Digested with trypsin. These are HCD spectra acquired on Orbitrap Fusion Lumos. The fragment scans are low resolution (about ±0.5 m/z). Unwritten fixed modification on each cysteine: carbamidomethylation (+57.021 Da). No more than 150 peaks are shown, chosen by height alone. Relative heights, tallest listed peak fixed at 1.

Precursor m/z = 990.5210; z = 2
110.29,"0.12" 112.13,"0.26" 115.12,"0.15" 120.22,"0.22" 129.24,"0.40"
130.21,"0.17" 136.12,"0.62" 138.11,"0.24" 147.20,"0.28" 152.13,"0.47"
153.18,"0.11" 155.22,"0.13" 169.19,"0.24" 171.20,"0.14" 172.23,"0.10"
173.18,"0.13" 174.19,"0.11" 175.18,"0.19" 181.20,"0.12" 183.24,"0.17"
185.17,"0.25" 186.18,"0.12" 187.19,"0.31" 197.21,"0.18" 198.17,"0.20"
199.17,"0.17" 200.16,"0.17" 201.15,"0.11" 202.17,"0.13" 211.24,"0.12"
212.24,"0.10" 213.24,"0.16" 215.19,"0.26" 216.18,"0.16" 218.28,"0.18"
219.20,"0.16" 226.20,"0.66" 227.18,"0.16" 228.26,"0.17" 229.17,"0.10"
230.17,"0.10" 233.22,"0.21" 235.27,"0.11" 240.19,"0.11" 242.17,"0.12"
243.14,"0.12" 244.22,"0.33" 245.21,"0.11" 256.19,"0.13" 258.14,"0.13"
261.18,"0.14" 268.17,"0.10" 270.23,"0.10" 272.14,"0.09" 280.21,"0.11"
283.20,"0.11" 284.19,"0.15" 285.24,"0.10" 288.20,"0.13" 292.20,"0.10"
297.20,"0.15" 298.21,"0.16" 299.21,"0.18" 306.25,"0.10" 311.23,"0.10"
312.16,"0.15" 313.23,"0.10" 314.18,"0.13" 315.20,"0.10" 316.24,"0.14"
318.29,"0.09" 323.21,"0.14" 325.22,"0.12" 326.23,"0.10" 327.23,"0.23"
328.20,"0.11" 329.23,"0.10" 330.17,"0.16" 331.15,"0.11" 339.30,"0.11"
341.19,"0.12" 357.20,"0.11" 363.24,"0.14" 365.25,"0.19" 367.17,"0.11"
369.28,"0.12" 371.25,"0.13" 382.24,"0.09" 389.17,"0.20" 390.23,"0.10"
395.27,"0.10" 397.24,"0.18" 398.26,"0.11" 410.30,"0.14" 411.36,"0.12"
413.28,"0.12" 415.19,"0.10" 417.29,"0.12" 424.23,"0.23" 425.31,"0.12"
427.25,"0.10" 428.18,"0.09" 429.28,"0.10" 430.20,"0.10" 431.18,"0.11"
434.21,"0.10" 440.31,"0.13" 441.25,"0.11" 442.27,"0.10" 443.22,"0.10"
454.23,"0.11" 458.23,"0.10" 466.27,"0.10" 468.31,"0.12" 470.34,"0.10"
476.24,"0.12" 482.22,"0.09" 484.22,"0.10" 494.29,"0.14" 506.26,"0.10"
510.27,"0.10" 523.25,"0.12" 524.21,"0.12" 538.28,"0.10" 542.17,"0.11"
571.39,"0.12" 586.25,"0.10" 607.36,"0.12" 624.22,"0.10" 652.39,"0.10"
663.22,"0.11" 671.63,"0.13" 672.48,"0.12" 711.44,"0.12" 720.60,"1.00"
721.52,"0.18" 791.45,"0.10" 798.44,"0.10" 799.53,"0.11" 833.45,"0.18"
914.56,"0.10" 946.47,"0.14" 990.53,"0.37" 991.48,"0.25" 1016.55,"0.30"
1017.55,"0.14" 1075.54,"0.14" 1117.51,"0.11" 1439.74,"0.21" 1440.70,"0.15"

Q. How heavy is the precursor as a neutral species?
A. The m/z less the proton mass (1.00728), all multiplied by 2, is 1979.027 Da.

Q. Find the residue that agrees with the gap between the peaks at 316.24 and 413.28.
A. The gap is 97.04, which matches proline (P), residue mass 97.05.

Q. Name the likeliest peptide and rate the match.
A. DVTPQPPQTPQALLEFAK
Probability correct: 99%

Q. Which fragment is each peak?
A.
ion	m/z
y1	147.20
y2	218.28
y3	365.25
y4	494.29
y5	607.36
y7	791.45
y9	1016.55
y10	1117.51
y13	1439.74
b2	215.19
b3	316.24
b4	413.28
y1-H2O	129.24
y2-H2O	200.16
b2-H2O	197.21
b3-H2O	298.21
b4-H2O	395.27
b5-H2O	523.25
b9-H2O	946.47
a2	187.19
a3	288.20
y6 or y13²⁺	720.60
imm. F	120.22
y9 13C	1017.55
y13 13C	1440.70

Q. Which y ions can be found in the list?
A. y1, y2, y3, y4, y5, y7, y9, y10 and y13.